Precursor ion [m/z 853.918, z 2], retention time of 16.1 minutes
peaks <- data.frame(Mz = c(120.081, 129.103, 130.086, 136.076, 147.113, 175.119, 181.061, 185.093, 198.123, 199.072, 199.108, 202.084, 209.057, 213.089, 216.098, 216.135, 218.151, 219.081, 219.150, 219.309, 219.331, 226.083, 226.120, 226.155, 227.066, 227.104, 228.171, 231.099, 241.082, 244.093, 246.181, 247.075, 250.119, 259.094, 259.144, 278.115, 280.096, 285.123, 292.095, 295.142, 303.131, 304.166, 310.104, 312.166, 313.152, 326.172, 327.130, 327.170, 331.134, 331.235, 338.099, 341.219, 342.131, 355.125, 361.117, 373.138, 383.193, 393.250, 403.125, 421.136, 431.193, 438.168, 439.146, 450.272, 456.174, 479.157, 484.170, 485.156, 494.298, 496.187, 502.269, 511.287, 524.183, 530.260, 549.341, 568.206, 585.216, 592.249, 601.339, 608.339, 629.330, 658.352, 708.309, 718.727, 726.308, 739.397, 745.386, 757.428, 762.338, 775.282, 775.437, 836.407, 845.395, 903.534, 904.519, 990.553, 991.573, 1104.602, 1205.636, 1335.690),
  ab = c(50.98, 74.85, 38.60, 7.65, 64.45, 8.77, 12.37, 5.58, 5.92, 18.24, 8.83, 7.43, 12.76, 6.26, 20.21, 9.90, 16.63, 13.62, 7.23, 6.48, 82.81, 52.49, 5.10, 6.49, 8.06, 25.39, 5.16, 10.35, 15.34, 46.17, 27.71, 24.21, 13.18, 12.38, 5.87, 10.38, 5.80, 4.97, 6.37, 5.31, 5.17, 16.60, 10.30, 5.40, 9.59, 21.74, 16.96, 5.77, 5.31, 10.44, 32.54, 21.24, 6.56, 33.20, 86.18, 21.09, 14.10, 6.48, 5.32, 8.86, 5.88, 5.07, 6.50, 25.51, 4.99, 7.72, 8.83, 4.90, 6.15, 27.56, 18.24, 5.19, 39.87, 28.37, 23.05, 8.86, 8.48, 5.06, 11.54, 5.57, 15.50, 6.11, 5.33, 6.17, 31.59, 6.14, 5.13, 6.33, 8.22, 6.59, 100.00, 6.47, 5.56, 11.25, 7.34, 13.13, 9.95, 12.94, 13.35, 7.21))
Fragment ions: 120.081 (imm. F), 129.103 (y1-H2O), 130.086 (y1-NH3), 147.113 (y1), 216.098 (a2), 226.083 (b2-H2O), 227.066 (b2-NH3), 228.171 (y2-H2O), 244.093 (b2), 246.181 (y2), 303.131 (internal TNS), 304.166 (internal VGF), 326.172 (internal PEV), 355.125 (b3-H2O), 373.138 (b3), 383.193 (internal PEVG), 393.250 (y3), 450.272 (y4), 484.170 (b4-H2O), 485.156 (b4-NH3), 530.260 (internal PEVGF), 549.341 (y5), 585.216 (b5-H2O), 629.330 (internal PEVGFV), 757.428 (y7-H2O), 775.437 (y7), 845.395 (precursor-NH3(2+)), 903.534 (y8), 990.553 (y9), 1104.602 (y10), 1205.636 (y11)
Interpretation: ENEETNSKPEVGFVK
How sure: very strong, 99%
Alternatives: n/a
Modified residues: none | Chemical formula: C73H115N19O28 | Calculated mass: 1705.8159 Da | Share of listed intensity explained: 47% | Protein match: Nucleoporin NUP133 (NUP133, P36161) | Position in protein: 481-495 | Species: Saccharomyces cerevisiae

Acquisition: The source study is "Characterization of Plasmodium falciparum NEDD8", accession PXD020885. organism=Saccharomyces cerevisiae. Sample details: strain: BY4741; material: anti-HA immunoprecipitate of cell lysate; genotype: rub1 deletion expressing HA-tagged P. falciparum NEDD8; treatment: anti-HA immunoprecipitation; medium: YPD; extract: in-gel tryptic digest. Proteins were proteolysed with trypsin. Peptides were fragmented with HCD and the spectra were recorded on Q Exactive HF.